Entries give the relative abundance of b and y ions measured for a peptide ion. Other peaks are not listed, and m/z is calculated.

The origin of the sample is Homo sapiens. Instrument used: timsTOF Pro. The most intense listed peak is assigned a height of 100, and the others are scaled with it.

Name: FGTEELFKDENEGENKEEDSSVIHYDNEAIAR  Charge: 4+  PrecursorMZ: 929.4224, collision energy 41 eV
246.1561	19% (y2)
306.1448	40% (b3)
476.2302	38% (y8^2+)
544.7596	100% (y9^2+)
673.3628	9% (y6)
788.3897	18% (y7)
951.4531	34% (y8)
952.4775	62% (b8)
1260.0676	62% (y22^2+)

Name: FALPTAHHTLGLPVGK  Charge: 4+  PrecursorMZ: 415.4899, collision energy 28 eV
200.6314	92% (y4^2+)
204.1343	18% (y2)
219.1128	91% (b2)
303.2027	14% (y3)
400.2554	100% (y4)
438.2298	30% (b8^2+)
565.3275	62% (y11^2+)
570.3610	56% (y6)
601.3344	30% (b6)
615.8513	45% (y12^2+)
738.3933	30% (b7)
784.4927	13% (y8)

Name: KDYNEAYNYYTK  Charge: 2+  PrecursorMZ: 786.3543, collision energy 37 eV
248.1605	60% (y2)
407.1925	88% (b3)
411.2238	100% (y3)
521.2354	70% (b4)
574.2872	47% (y4)
650.2780	17% (b5)
721.3151	17% (b6)
851.3934	60% (y6)
884.3785	67% (b7)
922.4305	92% (y7)
998.4214	43% (b8)
1165.5160	42% (y9)
1328.5793	18% (y10)
1443.6063	18% (y11)

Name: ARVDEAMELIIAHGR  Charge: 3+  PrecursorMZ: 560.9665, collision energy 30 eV
228.1455	30% (b2)
232.1404	12% (y2)
369.1993	14% (y3)
387.1842	26% (b7^2+)
440.2365	37% (y4)
442.2408	23% (b4)
451.7055	27% (b8^2+)
508.2475	24% (b9^2+)
553.3205	100% (y5)
571.2834	29% (b5)
620.3293	35% (y11^2+)
642.3206	53% (b6)
666.4045	30% (y6)
773.3610	78% (b7)
779.4886	50% (y7)
902.4036	32% (b8)
908.5312	7% (y8)
1015.4877	26% (b9)
1128.5718	23% (b10)

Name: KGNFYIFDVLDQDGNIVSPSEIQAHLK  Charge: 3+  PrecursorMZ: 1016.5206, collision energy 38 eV
468.2929	14% (y4)
511.7851	63% (y9^2+)
555.3011	97% (y10^2+)
599.3188	51% (b10^2+)
604.8353	38% (y11^2+)
610.2984	75% (b5)
661.3774	32% (y12^2+)
709.4355	14% (y6)
723.3824	42% (b6)
746.9095	33% (y14^2+)
778.3750	63% (b13^2+)
863.9072	100% (b15^2+)
868.4523	34% (y16^2+)
870.4509	71% (b7)
920.4492	55% (b16^2+)
969.9835	16% (b17^2+)
1013.4995	66% (b18^2+)
1022.5629	18% (y9)
1084.5463	32% (b9)
1109.5950	14% (y10)
1163.0897	60% (y21^2+)
1197.6302	21% (b10)
1208.6633	63% (y11)
1290.6345	37% (b23^2+)
1301.1635	16% (y23^2+)
1321.7474	30% (y12)
1326.1531	55% (b24^2+)